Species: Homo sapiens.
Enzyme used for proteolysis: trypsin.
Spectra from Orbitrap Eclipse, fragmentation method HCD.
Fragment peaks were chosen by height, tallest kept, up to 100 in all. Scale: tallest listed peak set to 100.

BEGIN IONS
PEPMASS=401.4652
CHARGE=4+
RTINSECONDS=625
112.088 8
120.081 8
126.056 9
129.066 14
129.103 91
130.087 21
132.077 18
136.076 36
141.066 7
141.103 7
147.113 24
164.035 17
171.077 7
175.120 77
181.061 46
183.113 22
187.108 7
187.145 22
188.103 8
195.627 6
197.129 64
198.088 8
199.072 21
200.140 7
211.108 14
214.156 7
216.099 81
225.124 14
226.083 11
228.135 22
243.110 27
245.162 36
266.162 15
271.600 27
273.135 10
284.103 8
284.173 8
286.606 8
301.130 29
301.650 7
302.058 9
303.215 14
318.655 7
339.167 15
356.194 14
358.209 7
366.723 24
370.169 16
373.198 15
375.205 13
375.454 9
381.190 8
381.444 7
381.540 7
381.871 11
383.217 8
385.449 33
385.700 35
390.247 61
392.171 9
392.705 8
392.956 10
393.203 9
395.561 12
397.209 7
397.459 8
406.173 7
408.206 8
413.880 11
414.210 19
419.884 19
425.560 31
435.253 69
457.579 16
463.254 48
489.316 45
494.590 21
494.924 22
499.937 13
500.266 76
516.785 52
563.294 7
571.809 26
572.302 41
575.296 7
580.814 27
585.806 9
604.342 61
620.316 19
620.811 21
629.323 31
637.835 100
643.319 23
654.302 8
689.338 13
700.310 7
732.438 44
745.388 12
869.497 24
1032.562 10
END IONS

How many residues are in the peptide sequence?
Its length is 13 residues.

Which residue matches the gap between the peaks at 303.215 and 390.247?
The residue matching the gap of 87.032 is serine (S), residue mass 87.032.

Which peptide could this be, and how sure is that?
SQLNQYHKDVSKR (confidence 0.99)

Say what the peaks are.
112.088 (immonium R-NH3) | 136.076 (immonium Y) | 175.120 (y1+) | 187.108 (VS internal) | 188.103 (a2+) | 195.627 (y3++) | 198.088 (b2-H2O+) | 199.072 (b2-NH3+) | 200.140 (LN-CO internal) | 216.099 (b2+) | 228.135 (LN internal) | 243.110 (NQ internal) | 245.162 (y4++) | 266.162 (HK internal) | 273.135 (YH-CO internal) | 301.130 (YH internal) | 303.215 (y2+) | 356.194 (QLN internal) | 358.209 (y6-NH3++) | 366.723 (y6++) | 381.190 (HKD internal) | 390.247 (y3+) | 397.209 (parent-NH3++++) | 397.459 (parent-NH3++++ isotope) | 406.173 (NQY internal) | 425.560 (y10+++) | 435.253 (y7++) | 463.254 (y11+++) | 489.316 (y4+) | 516.785 (y8++) | 571.809 (y9-H2O++) | 572.302 (y9-NH3++) | 580.814 (y9++) | 604.342 (y5+) | 629.323 (y10-NH3++) | 637.835 (y10++) | 732.438 (y6+) | 869.497 (y7+) | 1032.562 (y8+)